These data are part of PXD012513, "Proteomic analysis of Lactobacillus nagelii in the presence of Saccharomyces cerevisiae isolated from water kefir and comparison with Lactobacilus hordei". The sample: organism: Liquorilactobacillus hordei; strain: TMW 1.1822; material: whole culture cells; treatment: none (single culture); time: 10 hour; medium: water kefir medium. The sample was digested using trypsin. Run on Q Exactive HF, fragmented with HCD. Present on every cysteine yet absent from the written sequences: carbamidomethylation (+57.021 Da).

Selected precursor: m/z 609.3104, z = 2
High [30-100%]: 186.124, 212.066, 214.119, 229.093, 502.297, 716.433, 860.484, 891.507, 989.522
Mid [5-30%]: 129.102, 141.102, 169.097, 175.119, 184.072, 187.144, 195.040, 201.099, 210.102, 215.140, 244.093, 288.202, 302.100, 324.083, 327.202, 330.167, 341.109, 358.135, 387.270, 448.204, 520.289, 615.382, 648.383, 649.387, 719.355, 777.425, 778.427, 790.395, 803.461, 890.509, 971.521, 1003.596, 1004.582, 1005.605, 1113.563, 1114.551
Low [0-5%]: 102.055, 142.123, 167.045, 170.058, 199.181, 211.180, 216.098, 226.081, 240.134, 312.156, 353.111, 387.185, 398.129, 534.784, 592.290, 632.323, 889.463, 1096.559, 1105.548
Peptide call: NNEGSTLDVLR
Confidence in the match: 99%
Formula: C49H84N16O20 | Cleavages seen: 9 of 10 | Source protein: Universal stress protein (BSQ49_00220, A0A3Q8CKZ3) | Protein positions: 31-41 | Species: Liquorilactobacillus hordei | Neutral mass: 1216.606 Da
Fragment annotation: {"175.119": "y1", "288.202": "y2", "387.270": "y3", "502.297": "y4", "615.382": "y5", "716.433": "y6", "803.461": "y7", "860.484": "y8", "989.522": "y9", "229.093": "b2", "358.135": "b3", "971.521": "y9-18", "212.066": "b2-17", "341.109": "b3-17", "398.129": "b4-17", "201.099": "a2", "187.144": "internal TL-28", "215.140": "internal TL", "216.098": "internal NE-28", "226.081": "internal NE-18", "244.093": "internal NE", "312.156": "internal TLD-18", "330.167": "internal TLD", "102.055": "immonium E"}
Further peaks fit a co-eluting peptide: NVLLEKPFTR [z=2] - b2 214.119, b3 327.202, y4 520.289, y5 648.383, y6 777.425, y7 890.509, y8 1003.596